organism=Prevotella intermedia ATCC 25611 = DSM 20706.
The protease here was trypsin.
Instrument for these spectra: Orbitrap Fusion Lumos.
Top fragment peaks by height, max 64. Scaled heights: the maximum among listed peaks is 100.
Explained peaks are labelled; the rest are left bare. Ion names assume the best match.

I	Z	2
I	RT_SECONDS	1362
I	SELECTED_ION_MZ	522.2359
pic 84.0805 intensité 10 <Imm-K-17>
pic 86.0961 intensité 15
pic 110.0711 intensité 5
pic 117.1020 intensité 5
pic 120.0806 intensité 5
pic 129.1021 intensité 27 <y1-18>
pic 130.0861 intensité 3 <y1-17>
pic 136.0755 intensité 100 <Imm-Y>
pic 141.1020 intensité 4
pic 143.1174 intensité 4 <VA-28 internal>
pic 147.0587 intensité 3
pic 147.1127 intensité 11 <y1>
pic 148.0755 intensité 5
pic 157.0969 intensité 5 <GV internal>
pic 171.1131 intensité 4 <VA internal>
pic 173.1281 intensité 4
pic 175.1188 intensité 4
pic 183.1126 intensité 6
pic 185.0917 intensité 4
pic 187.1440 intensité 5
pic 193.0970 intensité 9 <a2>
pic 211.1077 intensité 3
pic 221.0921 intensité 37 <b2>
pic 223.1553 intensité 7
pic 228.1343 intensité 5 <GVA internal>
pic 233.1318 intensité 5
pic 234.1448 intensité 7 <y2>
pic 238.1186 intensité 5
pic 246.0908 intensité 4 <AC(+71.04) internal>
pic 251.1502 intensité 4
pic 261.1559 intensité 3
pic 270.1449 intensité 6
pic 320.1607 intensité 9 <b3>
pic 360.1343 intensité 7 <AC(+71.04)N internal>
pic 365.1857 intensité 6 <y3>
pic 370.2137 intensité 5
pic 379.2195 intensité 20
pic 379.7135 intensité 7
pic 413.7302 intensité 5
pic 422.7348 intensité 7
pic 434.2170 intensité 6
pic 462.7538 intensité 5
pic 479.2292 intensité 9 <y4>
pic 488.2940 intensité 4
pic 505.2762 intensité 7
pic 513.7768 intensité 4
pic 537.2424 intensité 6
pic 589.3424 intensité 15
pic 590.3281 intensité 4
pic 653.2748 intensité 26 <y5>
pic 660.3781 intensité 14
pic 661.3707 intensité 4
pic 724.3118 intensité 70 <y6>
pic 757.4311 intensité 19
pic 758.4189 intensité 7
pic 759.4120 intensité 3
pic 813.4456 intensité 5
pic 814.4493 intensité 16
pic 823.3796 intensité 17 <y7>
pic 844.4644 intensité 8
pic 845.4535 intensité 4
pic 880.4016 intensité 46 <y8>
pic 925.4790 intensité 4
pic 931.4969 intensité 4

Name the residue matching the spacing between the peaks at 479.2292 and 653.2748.
Gap of 174.0456 observed, consistent with residue mass 174.0463 for cysteine (C) with propionamide.

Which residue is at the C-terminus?
Lysine, K.

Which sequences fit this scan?
YGVAC(+71.04)NMSK
Confidence: highly likely, 90%
Not ruled out: none close

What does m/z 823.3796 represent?
The ion at m/z 823.3796 is y7, corresponding to the last 7 residues (VACNMSK), charge 1+.

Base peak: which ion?
m/z 136.0755 is assigned as Imm-Y, that is, the immonium ion of tyrosine.